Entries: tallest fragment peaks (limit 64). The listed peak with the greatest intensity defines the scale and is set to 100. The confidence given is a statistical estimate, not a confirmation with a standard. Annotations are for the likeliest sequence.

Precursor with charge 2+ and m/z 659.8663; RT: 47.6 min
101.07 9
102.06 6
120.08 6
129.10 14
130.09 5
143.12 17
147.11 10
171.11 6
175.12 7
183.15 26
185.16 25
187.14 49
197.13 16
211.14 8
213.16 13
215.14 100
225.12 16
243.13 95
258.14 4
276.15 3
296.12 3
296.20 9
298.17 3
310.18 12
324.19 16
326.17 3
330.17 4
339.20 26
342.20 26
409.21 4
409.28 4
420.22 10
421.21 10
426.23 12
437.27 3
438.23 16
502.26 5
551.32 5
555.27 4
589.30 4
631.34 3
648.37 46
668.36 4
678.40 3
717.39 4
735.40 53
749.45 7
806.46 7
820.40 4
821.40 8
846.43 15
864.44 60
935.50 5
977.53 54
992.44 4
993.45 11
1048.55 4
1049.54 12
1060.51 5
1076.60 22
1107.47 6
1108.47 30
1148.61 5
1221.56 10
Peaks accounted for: y1 147.11, y2 310.18, y3 438.23, y4 551.32, y5 648.37, y6 735.40, y7 864.44, y8 977.53, y9 1076.60, b2 243.13, b3 342.20, y1-H2O 129.10, y1-NH3 130.09, y3-H2O 420.22, y3-NH3 421.21, y5-NH3 631.34, y6-H2O 717.39, y7-H2O 846.43, b2-H2O 225.12, b3-H2O 324.19, b4-H2O 437.27, a1 102.06, a2 215.14, PL-CO internal 183.15, LV-CO internal 185.16, PL internal 211.14, LV internal 213.16, SPL internal 298.17, IES internal 330.17, PLQ internal 339.20, SPLQ internal 426.23, PLQY internal 502.26, immonium Q 101.07
ID: ELVIESPLQYK
Certainty: high, 99%
Runners-up: none found
PTMs: none; Precursor mass error: +0.0 ppm; Explained intensity: 74%; Bond coverage: 9 of 10; Neutral mass: 1317.718 Da

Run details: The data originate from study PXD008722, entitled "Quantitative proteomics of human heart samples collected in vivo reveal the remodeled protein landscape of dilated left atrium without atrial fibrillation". The sample comes from Homo sapiens. The sample: material: right atrium biopsy; clinical group: mitral valve regurgitation; fraction: 2. Proteolysis was carried out with trypsin. Spectra were acquired by HCD fragmentation; the instrument was Q Exactive.